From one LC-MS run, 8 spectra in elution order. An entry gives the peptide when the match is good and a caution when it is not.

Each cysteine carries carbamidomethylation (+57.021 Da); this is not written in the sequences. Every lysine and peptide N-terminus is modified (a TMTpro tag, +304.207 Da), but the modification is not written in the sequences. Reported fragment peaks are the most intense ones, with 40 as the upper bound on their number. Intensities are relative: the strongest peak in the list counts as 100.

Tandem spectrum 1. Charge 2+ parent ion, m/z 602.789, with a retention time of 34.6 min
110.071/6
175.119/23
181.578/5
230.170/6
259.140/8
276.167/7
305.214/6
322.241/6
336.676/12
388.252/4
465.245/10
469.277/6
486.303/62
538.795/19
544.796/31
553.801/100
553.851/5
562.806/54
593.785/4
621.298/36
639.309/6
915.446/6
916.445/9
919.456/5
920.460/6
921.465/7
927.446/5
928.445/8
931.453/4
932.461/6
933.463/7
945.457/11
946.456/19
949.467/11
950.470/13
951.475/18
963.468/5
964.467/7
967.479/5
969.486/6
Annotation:
| m/z | ion |
|---|---|
| 175.119 | y1 |
| 259.140 | y2-NH3 |
| 276.167 | y2 |
| 305.214 | whole tag |
| 465.245 | b1 |
| 469.277 | y4-NH3 |
| 486.303 | y4 |
| 553.801 | prec-H3PO4(2+) |
| 593.785 | prec-H2O(2+) |
| 621.298 | b3-H3PO4 |
Suggested sequence: CSS(+79.97)PLTR
Probability correct: 0.90
Close rivals: CS(+79.97)SPLTR - 0.05
Calculated monoisotopic mass: 1203.5644 Da
Share of listed intensity explained: 46%
Bonds covered: 4 of 6

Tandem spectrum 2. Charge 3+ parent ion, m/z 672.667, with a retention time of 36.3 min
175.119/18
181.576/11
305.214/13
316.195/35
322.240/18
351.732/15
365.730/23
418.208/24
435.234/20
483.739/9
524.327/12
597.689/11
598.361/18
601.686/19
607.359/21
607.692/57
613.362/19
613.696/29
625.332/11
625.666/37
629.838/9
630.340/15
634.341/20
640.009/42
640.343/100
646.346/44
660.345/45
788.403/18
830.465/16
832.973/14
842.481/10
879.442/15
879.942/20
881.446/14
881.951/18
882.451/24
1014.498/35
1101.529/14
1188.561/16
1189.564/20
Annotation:
| m/z | ion |
|---|---|
| 175.119 | y1 |
| 305.214 | whole tag |
| 316.195 | b3-H3PO4(2+) |
| 365.730 | b4-H3PO4(2+) |
| 418.208 | y3-NH3 |
| 435.234 | y3 |
| 629.838 | b9-H3PO4(2+) |
| 640.009 | prec-H3PO4(3+) |
| 660.345 | y5 |
| 788.403 | y6 |
| 1014.498 | y8 |
| 1101.529 | y9 |
| 1188.561 | y10 |
| 1189.564 | y10 13C |
Suggested sequence: RTS(+79.97)VSSPEQPQPYR
Probability correct: 0.85
Close rivals: RT(+79.97)SVSSPEQPQPYR - 0.15
Calculated monoisotopic mass: 2014.9798 Da
Share of listed intensity explained: 36%
Bonds covered: 7 of 13

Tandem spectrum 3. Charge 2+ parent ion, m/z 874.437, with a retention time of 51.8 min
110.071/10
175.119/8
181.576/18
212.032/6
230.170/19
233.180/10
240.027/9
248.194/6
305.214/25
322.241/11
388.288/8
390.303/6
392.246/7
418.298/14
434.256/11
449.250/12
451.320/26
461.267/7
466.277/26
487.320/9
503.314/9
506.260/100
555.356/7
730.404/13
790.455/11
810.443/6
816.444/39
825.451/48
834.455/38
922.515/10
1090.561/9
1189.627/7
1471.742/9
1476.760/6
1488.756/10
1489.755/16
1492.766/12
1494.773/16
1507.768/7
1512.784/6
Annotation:
| m/z | ion |
|---|---|
| 175.119 | y1 |
| 305.214 | whole tag |
| 392.246 | b1 |
| 449.250 | y4-NH3 |
| 461.267 | b2-H3PO4 |
| 466.277 | y4 |
| 790.455 | y8 |
| 825.451 | prec-H3PO4(2+) |
| 1090.561 | y11 |
| 1189.627 | y12 |
Suggested sequence: SS(+79.97)VNGEAGPVPPPR
Probability correct: 0.85
Close rivals: other - 0.15
Calculated monoisotopic mass: 1746.8627 Da
Share of listed intensity explained: 26%
Bonds covered: 6 of 13

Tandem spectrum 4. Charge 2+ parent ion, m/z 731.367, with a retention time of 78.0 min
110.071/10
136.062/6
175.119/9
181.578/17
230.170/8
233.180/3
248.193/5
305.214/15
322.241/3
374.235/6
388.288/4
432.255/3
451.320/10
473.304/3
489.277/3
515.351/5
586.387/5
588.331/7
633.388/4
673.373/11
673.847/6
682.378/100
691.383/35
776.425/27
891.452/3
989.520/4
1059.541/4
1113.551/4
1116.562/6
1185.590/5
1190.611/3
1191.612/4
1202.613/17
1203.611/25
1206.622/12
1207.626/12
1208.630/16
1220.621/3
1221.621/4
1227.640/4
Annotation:
| m/z | ion |
|---|---|
| 175.119 | y1 |
| 305.214 | whole tag |
| 432.255 | y4 |
| 473.304 | b2-H3PO4 |
| 489.277 | y5 |
| 588.331 | b3-H3PO4 |
| 682.378 | prec-H3PO4(2+) |
| 776.425 | y8 |
| 891.452 | y9 |
| 989.520 | b8-H3PO4 |
Suggested sequence: S(+79.97)VDSSLGGLSR
Probability correct: 0.99
Calculated monoisotopic mass: 1460.7197 Da
Share of listed intensity explained: 40%
Bonds covered: 5 of 10

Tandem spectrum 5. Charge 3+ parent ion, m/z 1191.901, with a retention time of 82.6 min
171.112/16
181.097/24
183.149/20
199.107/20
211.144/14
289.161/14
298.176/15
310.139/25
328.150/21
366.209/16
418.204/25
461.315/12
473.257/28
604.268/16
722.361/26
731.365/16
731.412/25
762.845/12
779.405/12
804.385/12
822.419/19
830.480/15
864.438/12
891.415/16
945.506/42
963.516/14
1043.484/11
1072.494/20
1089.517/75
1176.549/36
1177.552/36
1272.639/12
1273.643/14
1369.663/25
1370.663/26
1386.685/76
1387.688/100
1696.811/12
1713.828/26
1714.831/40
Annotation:
| m/z | ion |
|---|---|
| 171.112 | LG internal |
| 181.097 | TP-H2O internal |
| 183.149 | PL-CO internal |
| 199.107 | TP internal |
| 211.144 | PL internal |
| 289.161 | y2 |
| 298.176 | PLS internal |
| 310.139 | PTE-H2O internal |
| 328.150 | PTE internal |
| 366.209 | b4-H3PO4(2+) |
| 418.204 | y3 |
| 461.315 | b1 |
| 473.257 | b6-H3PO4(2+) |
| 604.268 | y5 |
| 731.365 | b12-H3PO4(2+) |
| 731.412 | b4-H3PO4 |
| 804.385 | y7 |
| 830.480 | b5-H3PO4 |
| 891.415 | y8 |
| 945.506 | b6-H3PO4 |
| 1043.484 | b6 |
| 1072.494 | y10-NH3 |
| 1089.517 | y10 |
| 1176.549 | y11 |
| 1177.552 | y11 13C |
| 1369.663 | y13-NH3 |
| 1370.663 | y13-NH3 13C |
| 1386.685 | y13 |
| 1387.688 | y13 13C |
| 1696.811 | y16-NH3 |
| 1713.828 | y16 |
| 1714.831 | y16 13C |
Suggested sequence: RSNS(+79.97)VDTGPSSSLSTPTEPLSPTSSLGEERN
Probability correct: 0.55
Close rivals: RS(+79.97)NSVDTGPSSSLSTPTEPLSPTSSLGEERN - 0.35

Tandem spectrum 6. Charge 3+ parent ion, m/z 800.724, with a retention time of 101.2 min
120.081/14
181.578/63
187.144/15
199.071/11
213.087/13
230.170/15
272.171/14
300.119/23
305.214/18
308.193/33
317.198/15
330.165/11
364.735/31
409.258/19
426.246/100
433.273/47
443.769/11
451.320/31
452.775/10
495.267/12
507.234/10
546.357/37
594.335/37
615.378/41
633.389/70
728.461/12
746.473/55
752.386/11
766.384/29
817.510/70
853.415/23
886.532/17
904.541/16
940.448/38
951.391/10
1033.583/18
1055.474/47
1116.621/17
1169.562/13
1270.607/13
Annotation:
| m/z | ion |
|---|---|
| 272.171 | y2 |
| 305.214 | whole tag |
| 330.165 | TLD internal |
| 426.246 | y4 |
| 433.273 | b1 |
| 495.267 | y5-H3PO4 |
| 546.357 | b2 |
| 594.335 | y6-H3PO4 |
| 615.378 | b3-H2O |
| 633.389 | b3 |
| 728.461 | b4-H2O |
| 746.473 | b4 |
| 766.384 | y8-H3PO4 |
| 817.510 | b5 |
| 853.415 | y9-H3PO4 |
| 886.532 | b6-H2O |
| 904.541 | b6 |
| 940.448 | y10-H3PO4 |
| 951.391 | y9 |
| 1033.583 | b7 |
| 1055.474 | y11-H3PO4 |
| 1116.621 | b8-H2O |
Suggested sequence: QISLASETLDSSGDVS(+79.97)PGPR
Probability correct: 0.99
Calculated monoisotopic mass: 2399.1542 Da
Share of listed intensity explained: 68%
Bonds covered: 10 of 19

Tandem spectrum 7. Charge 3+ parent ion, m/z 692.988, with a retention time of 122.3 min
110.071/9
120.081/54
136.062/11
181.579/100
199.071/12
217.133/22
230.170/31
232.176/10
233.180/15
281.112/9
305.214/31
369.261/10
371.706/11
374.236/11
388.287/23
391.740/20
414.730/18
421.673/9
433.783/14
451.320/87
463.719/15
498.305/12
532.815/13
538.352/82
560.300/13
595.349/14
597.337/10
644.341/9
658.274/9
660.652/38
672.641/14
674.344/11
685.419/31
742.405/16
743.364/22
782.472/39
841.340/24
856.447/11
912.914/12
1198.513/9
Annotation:
| m/z | ion |
|---|---|
| 120.081 | imm. F |
| 305.214 | whole tag |
| 391.740 | y4(2+) |
| 451.320 | y1 |
| 538.352 | y2 |
| 560.300 | b3-H3PO4 |
| 658.274 | b3 |
| 674.344 | b4-H3PO4 |
| 685.419 | y3 |
| 782.472 | y4 |
| 841.340 | b5-H3PO4 |
Suggested sequence: S(+79.97)ADNS(+79.97)LENPFSK
Probability correct: 0.99
Calculated monoisotopic mass: 2075.9463 Da
Share of listed intensity explained: 44%
Bonds covered: 5 of 11

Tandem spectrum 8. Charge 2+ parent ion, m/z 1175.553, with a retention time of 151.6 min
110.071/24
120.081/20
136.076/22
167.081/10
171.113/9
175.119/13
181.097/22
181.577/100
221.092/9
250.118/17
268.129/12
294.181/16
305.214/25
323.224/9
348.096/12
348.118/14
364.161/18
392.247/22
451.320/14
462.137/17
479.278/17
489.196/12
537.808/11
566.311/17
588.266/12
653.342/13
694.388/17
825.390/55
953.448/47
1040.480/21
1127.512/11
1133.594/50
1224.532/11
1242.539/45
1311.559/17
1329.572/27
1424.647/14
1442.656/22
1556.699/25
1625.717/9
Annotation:
| m/z | ion |
|---|---|
| 305.214 | whole tag |
| 392.247 | b1 |
| 479.278 | b2 |
| 566.311 | b3 |
| 653.342 | b4 |
| 825.390 | b6 |
| 953.448 | b7 |
| 1040.480 | b8 |
| 1127.512 | b9 |
| 1224.532 | b10-H2O |
| 1242.539 | b10 |
| 1311.559 | b11-H2O |
| 1329.572 | b11 |
| 1424.647 | b12-H2O |
| 1442.656 | b12 |
| 1556.699 | b13 |
| 1625.717 | b14-H3PO4 |
Suggested sequence: SSSSGDQSSDSLNS(+79.97)PTLLAL
Probability correct: 0.95
Calculated monoisotopic mass: 2349.0909 Da
Share of listed intensity explained: 46%
Bonds covered: 12 of 19

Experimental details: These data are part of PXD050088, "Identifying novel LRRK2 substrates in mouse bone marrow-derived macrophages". Organism(s): Mus musculus. Digest: trypsin. Recorded with HCD fragmentation (instrument: Orbitrap Eclipse).